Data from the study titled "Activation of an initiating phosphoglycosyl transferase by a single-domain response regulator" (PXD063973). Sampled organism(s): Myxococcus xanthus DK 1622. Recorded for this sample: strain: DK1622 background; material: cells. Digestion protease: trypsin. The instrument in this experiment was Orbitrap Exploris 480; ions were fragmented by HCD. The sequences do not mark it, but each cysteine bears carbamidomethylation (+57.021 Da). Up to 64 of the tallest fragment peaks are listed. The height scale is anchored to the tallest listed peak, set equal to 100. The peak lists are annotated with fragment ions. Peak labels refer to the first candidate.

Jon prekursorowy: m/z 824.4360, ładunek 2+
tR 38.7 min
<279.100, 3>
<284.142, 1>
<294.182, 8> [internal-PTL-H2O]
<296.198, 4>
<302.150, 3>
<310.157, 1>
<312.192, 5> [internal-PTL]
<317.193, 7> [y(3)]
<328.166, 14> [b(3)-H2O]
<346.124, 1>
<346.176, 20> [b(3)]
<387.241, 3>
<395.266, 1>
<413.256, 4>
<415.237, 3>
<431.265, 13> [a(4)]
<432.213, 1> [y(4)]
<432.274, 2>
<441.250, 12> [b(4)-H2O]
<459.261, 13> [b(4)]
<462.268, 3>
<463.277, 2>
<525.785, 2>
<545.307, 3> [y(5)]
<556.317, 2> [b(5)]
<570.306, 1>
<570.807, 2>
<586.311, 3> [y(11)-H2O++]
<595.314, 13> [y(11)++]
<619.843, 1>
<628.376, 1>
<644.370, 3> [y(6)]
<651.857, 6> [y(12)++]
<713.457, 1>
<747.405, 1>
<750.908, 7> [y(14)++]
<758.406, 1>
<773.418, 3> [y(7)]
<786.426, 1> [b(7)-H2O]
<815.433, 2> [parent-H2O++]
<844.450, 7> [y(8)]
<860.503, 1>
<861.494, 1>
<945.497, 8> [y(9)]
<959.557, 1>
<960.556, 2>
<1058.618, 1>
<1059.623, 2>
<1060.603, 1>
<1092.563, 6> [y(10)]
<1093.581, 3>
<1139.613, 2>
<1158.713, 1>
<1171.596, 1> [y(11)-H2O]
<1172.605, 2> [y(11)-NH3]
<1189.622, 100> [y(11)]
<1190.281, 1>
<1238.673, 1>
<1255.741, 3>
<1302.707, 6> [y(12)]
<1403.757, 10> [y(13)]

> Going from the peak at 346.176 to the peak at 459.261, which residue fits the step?
The gap amounts to 113.085; the matching residue is leucine or isoleucine (L/I) at residue mass 113.084.

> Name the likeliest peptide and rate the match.
FPTLPFTAEVIDAAR (fairly confident, 90%)